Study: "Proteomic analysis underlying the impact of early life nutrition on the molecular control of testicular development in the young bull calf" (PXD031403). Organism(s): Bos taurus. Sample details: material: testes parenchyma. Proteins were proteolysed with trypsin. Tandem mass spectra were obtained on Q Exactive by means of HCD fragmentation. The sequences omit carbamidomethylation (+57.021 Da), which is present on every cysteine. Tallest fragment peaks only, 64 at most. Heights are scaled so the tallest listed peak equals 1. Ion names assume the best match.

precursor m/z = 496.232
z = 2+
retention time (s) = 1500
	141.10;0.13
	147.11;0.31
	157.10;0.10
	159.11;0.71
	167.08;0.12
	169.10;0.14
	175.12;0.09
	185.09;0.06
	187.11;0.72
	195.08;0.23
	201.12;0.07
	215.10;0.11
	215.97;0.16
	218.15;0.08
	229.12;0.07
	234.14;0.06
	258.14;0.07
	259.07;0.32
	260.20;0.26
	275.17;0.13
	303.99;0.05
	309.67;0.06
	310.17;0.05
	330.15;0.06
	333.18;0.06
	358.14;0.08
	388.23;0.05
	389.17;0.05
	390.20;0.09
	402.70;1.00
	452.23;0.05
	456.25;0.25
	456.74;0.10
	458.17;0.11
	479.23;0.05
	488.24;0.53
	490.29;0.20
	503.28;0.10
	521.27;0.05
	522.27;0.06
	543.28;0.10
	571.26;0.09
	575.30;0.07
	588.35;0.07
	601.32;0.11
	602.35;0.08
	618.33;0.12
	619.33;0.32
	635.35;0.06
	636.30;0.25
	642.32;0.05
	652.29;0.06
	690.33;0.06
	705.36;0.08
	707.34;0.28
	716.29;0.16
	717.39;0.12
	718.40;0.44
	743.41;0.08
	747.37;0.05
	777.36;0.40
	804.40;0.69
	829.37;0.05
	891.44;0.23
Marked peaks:
ion	m/z
a2	187.11
y7	777.36
y1	147.11
b2	215.10
y2-H2O	258.14
y5	575.30
y3	333.18
y6	690.33
Likeliest peptide: DVSDIEGEK
Confidence: firm
Other contenders: none close
Mods: none | Molecular formula: C40H66N10O19 | Theoretical neutral mass: 990.4506 Da | Bond coverage: 5 of 8 | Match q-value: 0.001 | Stretches of unproven order: D1-V2, I5-E6, G7-E8
Likely interfering peptide: VSSDVIDQK, 2+, precursor 495.76. Ions: y2 275.17, b4 389.17, y3 390.20, y4 503.28, b6 601.32, y5 602.35, y8 891.44